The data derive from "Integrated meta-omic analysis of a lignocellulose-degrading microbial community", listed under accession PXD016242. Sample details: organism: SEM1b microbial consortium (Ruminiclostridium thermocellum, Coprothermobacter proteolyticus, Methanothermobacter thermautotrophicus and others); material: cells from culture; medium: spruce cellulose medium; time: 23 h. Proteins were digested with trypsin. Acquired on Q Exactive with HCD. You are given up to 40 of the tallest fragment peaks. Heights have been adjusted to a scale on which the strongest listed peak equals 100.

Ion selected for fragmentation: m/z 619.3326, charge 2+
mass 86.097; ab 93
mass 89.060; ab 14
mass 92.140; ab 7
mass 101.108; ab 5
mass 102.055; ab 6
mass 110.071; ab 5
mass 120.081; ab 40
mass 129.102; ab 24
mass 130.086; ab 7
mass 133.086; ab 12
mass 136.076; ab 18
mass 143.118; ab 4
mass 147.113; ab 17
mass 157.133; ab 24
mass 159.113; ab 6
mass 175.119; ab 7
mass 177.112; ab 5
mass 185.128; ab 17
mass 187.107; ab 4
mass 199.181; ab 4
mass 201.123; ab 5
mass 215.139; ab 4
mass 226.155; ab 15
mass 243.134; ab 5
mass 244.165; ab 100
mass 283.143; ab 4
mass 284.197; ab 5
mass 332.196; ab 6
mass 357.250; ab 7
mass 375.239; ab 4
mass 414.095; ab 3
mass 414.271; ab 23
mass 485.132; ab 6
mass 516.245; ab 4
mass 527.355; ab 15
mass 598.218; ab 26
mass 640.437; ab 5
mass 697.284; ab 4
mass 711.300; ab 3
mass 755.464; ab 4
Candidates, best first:
1. LAFC(triox)DILGIPK	strong, 90%
Molecular formula: C56H92N12O17S | Calculated mass: 1236.6424 Da | Matched intensity: 79% | Backbone bonds with an ion: 9 of 10 | Organism: Acetivibrio thermocellus
Assigned peaks:
147.11: y(1) +K
244.17: y(2) +P
357.25: y(3) +I
414.27: y(4) +G
527.36: y(5) +L
640.44: y(6) +I
755.46: y(7) +D
185.13: b(2) +LA
332.20: b(3) +F
598.22: b(5) +C(triox)D
711.30: b(6) +I
129.10: y(1)-H2O
130.09: y(1)-NH3
226.16: y(2)-H2O
157.13: a(2)
284.20: internal ILG
414.10: internal FC(triox)D
485.13: internal AFC(triox)D
86.10: L/I immonium
101.11: K immonium
120.08: F immonium